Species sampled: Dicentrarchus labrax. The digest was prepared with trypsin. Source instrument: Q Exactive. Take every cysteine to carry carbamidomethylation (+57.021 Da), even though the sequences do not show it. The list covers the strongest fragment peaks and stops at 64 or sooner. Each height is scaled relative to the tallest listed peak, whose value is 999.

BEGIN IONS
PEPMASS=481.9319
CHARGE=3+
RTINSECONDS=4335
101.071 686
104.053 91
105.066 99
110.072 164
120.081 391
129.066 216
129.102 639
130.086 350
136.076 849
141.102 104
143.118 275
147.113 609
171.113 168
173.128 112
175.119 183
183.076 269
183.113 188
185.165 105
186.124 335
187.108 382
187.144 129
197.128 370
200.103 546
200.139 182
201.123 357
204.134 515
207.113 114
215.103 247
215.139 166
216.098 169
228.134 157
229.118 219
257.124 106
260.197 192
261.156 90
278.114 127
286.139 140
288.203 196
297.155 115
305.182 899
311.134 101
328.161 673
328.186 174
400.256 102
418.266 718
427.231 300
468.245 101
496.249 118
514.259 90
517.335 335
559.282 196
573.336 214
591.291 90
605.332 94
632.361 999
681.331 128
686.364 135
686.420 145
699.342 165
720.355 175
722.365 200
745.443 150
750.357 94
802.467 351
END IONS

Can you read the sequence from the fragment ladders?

Given a precursor m/z of 481.9319 and a charge of 3+, the neutral mass equals 1442.774 Da.

y fragments, read from the C-terminus, starting with one water and one proton (19.018):
y1 147.113: +128.095 = K
y2 204.134: +57.021 = G
y3 305.182: +101.048 = T
y4 418.266: +113.084 = L/I
y5 517.335: +99.069 = V
y6 632.361: +115.026 = D
y7 745.443: +113.082 = L/I
y8 802.467: +57.024 = G
Delta mass, final y ion to intact peptide (MH+): 641.31 = residues not identified by this step

From the N-terminus, the b series, with one proton (1.007) as its origin:
b2 200.103: +199.096 = possibly A + Q
b3 328.161: +128.058 = Q
b4 427.231: +99.070 = V
b5 514.259: +87.028 = S
b7 699.342: +185.083 = possibly A + N, or G + Q

Joining the ladders at b 514.259 and y 802.467: 128.06 = Q

Putting the steps together: <199.096>QVSQGLDVLTGK. This is not a full sequence. L is written for L/I.

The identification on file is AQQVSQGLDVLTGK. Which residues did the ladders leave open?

199.096 Da is AQ, whose residues add up to 199.096.
Total: 1442.773 Da calculated, 1442.774 Da from the precursor.

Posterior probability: 99%
Peak annotations: 147.113 y1, 204.134 y2, 305.182 y3, 418.266 y4, 517.335 y5, 632.361 y6, 745.443 y7, 802.467 y8, 200.103 b2, 328.161 b3, 427.231 b4, 514.259 b5, 699.342 b7, 129.102 y1-H2O, 130.086 y1-NH3, 186.124 y2-H2O, 187.108 y2-NH3, 400.256 y4-H2O, 201.123 y4-NH3²⁺, 183.076 b2-NH3, 311.134 b3-NH3, 496.249 b5-H2O, 681.331 b7-H2O, 143.118 int(GL-CO), 171.113 int(GL), 187.144 int(LT-CO), 197.128 int(LT-H2O), 200.139 int(QV-CO), 215.103 int(DV), 215.139 int(LT), 216.098 int(SQ), 228.134 int(QV), 229.118 int(LD), 257.124 int(QQ), 286.139 int(GLD), 328.186 int(LDV), 101.071 Q immonium